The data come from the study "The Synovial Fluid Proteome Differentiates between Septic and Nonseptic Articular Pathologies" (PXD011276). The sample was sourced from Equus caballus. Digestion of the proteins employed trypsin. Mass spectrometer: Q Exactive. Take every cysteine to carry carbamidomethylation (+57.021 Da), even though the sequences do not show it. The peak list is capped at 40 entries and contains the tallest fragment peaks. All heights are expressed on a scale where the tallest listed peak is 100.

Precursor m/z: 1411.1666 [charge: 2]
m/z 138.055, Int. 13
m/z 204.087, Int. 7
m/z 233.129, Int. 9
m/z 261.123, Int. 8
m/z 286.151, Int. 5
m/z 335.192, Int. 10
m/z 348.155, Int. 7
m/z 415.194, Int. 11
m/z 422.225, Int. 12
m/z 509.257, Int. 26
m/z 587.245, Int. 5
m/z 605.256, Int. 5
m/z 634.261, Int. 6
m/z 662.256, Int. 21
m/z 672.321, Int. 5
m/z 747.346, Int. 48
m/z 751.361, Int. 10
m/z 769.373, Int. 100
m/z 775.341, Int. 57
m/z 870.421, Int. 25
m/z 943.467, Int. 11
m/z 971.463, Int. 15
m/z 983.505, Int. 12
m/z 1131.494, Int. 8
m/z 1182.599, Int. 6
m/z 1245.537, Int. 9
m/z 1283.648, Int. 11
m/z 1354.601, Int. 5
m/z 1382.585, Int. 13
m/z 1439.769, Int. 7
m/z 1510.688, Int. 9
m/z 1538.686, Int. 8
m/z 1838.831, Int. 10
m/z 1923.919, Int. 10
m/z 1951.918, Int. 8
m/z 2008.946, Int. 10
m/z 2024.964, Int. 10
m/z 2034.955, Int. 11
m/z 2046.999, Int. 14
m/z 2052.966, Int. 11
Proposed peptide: REECSIPVCGGHGVTAQLTPYSSSTK
Confidence: confident
Could also be: none found
PTMs: only the fixed ones; Calculated monoisotopic mass: 2820.3171 Da; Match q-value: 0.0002; Protein match: Prothrombin (F2, F7BFJ1); Precursor neutral mass: 2820.319 Da; Order not fixed by the main ion series: R1-E2, C4-S5, P7-V8, G13-V14, A16-Q17, S24-K26
Fragment ions:
* 233.129 = internal-PY-CO
* 261.123 = internal-PY
* 286.151 = b2
* 335.192 = y3
* 348.155 = internal-PYS
* 415.194 = b3
* 422.225 = y4
* 509.257 = y5
* 634.261 = a5
* 662.256 = b5
* 672.321 = y6
* 747.346 = a6
* 751.361 = y7-H2O
* 769.373 = y7
* 775.341 = b6
* 870.421 = y8
* 943.467 = a8
* 971.463 = b8
* 983.505 = y9
* 1131.494 = b9
* 1182.599 = y11
* 1245.537 = b11
* 1283.648 = y12
* 1354.601 = a12
* 1382.585 = b12
* 1510.688 = a14
* 1538.686 = b14
* 1838.831 = b17
* 1923.919 = a18
* 1951.918 = b18
* 2024.964 = a19
* 2034.955 = b19-H2O
* 2046.999 = y20
* 2052.966 = b19